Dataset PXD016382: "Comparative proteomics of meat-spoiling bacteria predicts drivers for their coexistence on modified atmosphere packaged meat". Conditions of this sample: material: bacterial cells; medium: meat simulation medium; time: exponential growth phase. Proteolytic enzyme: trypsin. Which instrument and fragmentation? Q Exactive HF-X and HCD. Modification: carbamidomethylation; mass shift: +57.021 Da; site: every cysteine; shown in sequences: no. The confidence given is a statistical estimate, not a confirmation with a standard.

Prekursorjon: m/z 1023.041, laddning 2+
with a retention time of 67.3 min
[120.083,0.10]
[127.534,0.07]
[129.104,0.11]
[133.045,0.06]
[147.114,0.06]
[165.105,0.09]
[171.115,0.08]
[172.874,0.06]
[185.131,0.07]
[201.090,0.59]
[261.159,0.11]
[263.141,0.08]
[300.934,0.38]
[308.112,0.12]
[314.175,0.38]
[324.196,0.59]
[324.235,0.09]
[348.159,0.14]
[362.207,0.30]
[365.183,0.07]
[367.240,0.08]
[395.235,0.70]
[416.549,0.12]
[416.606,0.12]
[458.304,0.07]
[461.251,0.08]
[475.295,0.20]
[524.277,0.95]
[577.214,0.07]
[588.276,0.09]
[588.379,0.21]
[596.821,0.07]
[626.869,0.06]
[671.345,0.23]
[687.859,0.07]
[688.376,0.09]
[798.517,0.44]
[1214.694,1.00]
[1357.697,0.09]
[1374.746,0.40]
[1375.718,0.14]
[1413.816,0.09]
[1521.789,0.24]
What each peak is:
  1214.694 y11
  524.277 b5
  395.235 b4
  324.196 b3
  201.090 int. AE
  798.517 y7
  1374.746 y12
  314.175 int. IAE
  362.207 y3
  1521.789 y13
  671.345 b6
  588.379 y5
  475.295 y4
  348.159 int. AEF
  308.112 int. FC
  129.104 y1-H2O
  261.159 y2
  120.083 immonium F
  324.235 int. PIL
  1357.697 y12-NH3
  367.240 a4
  185.131 int. IA
  687.859 y12²⁺
  133.045 immonium C(cam)
  147.114 y1
Peptide: (pyro)-QVIAEFCPSTMPILLTNK (99%)
Mods: cyclisation to pyroglutamate on the N-terminus
Formula: C92H149N21O27S2
Bond coverage: 11 of 17
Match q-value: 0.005
Source protein: Cytidine deaminase (RAK27_04845, A0AAW9JZB8)
Precursor neutral mass: 2044.067 Da